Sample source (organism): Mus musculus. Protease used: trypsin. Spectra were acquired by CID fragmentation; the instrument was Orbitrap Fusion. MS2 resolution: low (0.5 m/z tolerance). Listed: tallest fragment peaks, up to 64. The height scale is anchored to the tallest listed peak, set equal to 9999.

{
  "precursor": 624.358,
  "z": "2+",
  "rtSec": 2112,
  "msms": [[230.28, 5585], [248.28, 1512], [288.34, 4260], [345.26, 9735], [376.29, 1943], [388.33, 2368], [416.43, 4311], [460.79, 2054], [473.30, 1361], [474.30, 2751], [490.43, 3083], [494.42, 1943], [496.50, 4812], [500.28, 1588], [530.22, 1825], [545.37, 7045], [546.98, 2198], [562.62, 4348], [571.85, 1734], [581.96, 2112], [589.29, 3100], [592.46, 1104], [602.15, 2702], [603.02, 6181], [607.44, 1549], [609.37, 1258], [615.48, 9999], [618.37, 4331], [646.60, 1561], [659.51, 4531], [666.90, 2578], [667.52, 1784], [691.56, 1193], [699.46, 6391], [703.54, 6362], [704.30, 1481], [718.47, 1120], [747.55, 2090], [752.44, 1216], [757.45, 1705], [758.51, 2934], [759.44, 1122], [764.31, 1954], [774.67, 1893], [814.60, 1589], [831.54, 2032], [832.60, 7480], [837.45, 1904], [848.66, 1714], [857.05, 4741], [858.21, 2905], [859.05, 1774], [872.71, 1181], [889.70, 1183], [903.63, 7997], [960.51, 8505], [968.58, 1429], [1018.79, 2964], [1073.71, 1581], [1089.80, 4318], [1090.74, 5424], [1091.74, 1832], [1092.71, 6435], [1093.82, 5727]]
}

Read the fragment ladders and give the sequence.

Since the precursor at m/z 624.358 has charge 2+, its neutral mass is 1246.701 Da.

The y series is read from the C-terminus and starts from water plus a proton (19.018):
y1 376.29: +357.27 = K(+229.16)
y2 490.43: +114.14 = N
y? 646.60: +156.17 = a gap, perhaps R, or G + V
y? 703.54: +56.94 = G
y? 832.60: +129.06 = E
Intact peptide (MH+) less the final y ion: 415.11 = W with the terminal +229.16

b ions in order from the N-terminus, measured from a proton (1.007):
b1 416.43: +415.42 = W with the terminal +229.16
b2 545.37: +128.94 = E
b? 659.51: +114.14 = possibly N, or G + G
b? 758.51: +99.00 = V
Gap from the last b ion to MH+ - H2O: 471.19 = a gap, perhaps K(+229.16) + N

b 659.51 plus y 646.60 differs from the neutral mass plus two protons by 57.39 = G

We match the spectrum to (tmt)-WEGGVNK(tmt), calculated mass 1246.708 Da.

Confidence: very strong, 99%
Matched peaks:
ion	m/z
y1	376.29
a1	388.33
b1	416.43
y2	490.43
b2	545.37
precursor-H2O++	615.48
y4	646.60
b4	659.51
y5	703.54
b5	758.51
b5 isotope	759.44
y6-H2O	814.60
y6	832.60